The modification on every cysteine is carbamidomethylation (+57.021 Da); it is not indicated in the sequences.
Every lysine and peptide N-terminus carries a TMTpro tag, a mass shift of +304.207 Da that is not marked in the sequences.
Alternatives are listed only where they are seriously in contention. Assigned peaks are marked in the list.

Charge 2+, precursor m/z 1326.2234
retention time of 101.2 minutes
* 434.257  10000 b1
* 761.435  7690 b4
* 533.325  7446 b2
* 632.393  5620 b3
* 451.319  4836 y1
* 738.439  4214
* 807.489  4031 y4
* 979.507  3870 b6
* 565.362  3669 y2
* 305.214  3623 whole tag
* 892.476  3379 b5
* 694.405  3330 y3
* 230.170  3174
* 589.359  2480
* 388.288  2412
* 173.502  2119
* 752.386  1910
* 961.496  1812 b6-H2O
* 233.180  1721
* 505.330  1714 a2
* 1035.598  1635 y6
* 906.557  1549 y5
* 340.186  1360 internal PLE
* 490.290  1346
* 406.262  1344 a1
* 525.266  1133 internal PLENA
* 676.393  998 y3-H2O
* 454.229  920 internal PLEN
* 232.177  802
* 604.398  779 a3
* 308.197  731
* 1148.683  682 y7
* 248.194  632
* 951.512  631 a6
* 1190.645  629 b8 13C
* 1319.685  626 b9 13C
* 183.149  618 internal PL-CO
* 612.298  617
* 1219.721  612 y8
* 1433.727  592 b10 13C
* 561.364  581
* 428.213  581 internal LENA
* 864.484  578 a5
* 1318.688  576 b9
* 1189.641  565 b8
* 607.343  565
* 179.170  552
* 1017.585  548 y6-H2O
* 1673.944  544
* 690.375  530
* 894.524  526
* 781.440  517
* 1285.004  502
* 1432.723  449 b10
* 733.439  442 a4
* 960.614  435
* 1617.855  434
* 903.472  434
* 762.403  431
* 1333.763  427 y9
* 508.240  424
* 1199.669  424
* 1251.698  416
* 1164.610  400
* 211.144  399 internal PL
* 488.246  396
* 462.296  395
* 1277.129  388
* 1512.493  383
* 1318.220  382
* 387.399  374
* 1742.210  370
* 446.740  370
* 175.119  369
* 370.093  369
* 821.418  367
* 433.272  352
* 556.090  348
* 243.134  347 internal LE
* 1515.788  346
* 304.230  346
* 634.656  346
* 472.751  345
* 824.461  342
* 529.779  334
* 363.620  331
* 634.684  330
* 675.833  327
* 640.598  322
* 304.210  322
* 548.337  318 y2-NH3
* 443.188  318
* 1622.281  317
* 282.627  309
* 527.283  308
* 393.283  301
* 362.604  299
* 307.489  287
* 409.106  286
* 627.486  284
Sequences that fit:
1) EVVEMSPLENAIEVLENK - near certain
PTMs: only the fixed ones
Formula: C104[13C]14H197N23[15N]4O38S
Mass error: -2.3 ppm
Intensity explained: 66%
Backbone bonds with an ion: 16 of 17
Protein match: Dedicator of cytokinesis protein 4 (Dock4, A0A8I5ZNR8)
Protein positions: 1471-1488
Species: Rattus norvegicus
Observed mass: 2650.432 Da
Stretches of unproven order: P7-L8

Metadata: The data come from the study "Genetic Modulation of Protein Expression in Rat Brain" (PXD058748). The sample was obtained from Rattus norvegicus. Recorded for this sample: material: whole brain. The sample was digested using trypsin. Mass spectrometer: Orbitrap Fusion. Fragmentation method: HCD.